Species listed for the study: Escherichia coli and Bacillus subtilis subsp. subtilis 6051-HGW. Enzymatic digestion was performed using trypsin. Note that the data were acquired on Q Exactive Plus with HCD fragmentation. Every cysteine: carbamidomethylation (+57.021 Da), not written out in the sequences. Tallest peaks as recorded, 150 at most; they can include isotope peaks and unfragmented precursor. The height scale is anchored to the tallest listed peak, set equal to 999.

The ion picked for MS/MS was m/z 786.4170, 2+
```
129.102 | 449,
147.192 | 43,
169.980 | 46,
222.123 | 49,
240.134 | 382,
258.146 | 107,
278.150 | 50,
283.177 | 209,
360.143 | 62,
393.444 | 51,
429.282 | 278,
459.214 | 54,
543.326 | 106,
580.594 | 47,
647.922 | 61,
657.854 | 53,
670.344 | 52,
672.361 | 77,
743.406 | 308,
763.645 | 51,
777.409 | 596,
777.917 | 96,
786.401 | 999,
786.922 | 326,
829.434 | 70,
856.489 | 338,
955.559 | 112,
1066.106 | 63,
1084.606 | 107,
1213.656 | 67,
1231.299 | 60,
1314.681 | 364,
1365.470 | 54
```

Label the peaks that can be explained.
y4 (429.282), y5 (543.326), y6 (672.361), y7 (743.406), y8 (856.489), y9 (955.559), y10 (1084.606), y11 (1213.656), y12 (1314.681), y12++ (657.854), b2 (258.146), b7 (829.434), y1-H2O (129.102), b2-H2O (240.134), precursor-H2O++ (777.409), PGK internal (283.177), TEE internal (360.143), precursor-H2O++ iso1 (777.917)

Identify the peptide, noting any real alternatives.
1) EKTEEVIAENPGKK	0.99

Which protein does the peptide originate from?
6-phosphogluconate dehydrogenase, decarboxylating (gnd, P00350, Escherichia coli), residues 37 to 50.

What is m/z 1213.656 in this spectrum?
Ion y11 is the peak at m/z 1213.656: the last 11 residues (EEVIAENPGKK), charge 1+.

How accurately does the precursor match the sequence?
Using the theoretical m/z of 786.4174, one obtains an error of -0.5 ppm.

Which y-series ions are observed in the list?
y4, y5, y6, y7, y8, y9, y10, y11 and y12.